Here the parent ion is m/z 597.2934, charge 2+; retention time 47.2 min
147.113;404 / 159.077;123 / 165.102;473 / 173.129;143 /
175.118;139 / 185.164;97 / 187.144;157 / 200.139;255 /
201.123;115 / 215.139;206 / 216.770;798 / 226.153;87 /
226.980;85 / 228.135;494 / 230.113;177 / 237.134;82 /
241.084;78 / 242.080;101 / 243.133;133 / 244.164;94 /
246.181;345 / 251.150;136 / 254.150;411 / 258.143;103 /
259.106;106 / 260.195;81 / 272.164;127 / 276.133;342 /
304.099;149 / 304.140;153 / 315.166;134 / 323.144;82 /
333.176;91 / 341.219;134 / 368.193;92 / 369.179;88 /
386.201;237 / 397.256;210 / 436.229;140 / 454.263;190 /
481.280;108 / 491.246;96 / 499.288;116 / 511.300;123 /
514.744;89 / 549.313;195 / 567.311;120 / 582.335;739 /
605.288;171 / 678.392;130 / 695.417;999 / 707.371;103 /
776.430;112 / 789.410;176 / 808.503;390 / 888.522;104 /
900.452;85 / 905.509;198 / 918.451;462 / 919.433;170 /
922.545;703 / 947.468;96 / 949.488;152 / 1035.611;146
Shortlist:
#1 FQEALNSAGEK (very strong, 99%)
Modified residues: none
Formula: C51H80N14O19
Cleavages seen: 6 of 10
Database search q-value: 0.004
From protein: Thioredoxin (TXN, O97680)
Organism: Bos taurus
Order not fixed by the main ion series: F1-Q2, A4-L5, S7-A8, G9-E10
Assignments: y1 147.113; y2-H2O 258.143; b2-NH3 259.106; b2 276.133; y3-H2O 315.166; y3 333.176; y4-H2O 386.201; y5 491.246; y6 605.288; y8 789.410; y9 918.451

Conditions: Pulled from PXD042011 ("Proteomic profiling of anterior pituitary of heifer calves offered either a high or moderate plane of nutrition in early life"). Taxonomy: Bos taurus. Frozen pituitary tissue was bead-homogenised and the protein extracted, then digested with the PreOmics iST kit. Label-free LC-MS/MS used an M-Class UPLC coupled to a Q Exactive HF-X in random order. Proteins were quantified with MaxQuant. Sample details: material: anterior pituitary; treatment: high plane of nutrition; time: 21 weeks of age. Enzymatic digestion was performed using trypsin. MS/MS fragmentation: HCD.